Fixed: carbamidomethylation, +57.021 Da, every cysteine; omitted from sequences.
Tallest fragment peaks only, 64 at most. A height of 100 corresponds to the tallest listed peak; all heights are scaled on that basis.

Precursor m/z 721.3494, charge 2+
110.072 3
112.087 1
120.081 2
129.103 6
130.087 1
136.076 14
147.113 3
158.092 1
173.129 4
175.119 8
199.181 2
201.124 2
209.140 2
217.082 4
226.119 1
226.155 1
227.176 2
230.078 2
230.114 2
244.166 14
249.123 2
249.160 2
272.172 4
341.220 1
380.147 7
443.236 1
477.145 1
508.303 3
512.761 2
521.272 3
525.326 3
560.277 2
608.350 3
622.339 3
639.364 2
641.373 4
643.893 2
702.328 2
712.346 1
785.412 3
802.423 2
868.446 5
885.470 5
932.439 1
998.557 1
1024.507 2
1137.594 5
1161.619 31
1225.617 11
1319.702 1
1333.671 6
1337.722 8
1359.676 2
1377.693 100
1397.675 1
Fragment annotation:
m/z 112.087: R-NH3 immonium
m/z 136.076: Y immonium
m/z 158.092: y(1)-NH3
m/z 175.119: y(1)
m/z 217.082: b(2)
m/z 272.172: y(2)
m/z 380.147: b(3)
m/z 508.303: y(4)-NH3
m/z 525.326: y(4)
m/z 622.339: y(5)-NH3
m/z 639.364: y(5)
m/z 712.346: p-H2O(2+)
m/z 785.412: y(6)-NH3
m/z 885.470: y(7)-CH4SO
m/z 932.439: y(7)-NH3
m/z 998.557: y(8)-CH4SO
m/z 1161.619: y(9)-CH4SO
m/z 1225.617: y(9)
Ranking: {"TDYIM[+15.9949]YNPRPR": "99%"}
PTMs: oxidation on M5; Chemical formula: C63H96N18O19S; Theoretical neutral mass: 1440.6820 Da; Error: +1.6 ppm; Share of listed intensity explained: 34%; Bonds covered: 6 of 10; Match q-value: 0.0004; From protein: ATP-dependent 6-phosphofructokinase (pfk, O15648); Species: Trypanosoma brucei; Precursor neutral mass: 1440.684 Da; Order taken from the database: T1-D2, I4-Y6, P8-R9

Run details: Sampled organism(s): Trypanosoma brucei. Sample details: material: cells; time: bloodstream form. The enzyme used for digestion was trypsin. MS/MS acquired on Q Exactive. These are deconvoluted peaks, so an ion of higher charge, the precursor included, can appear at its 1+ m/z.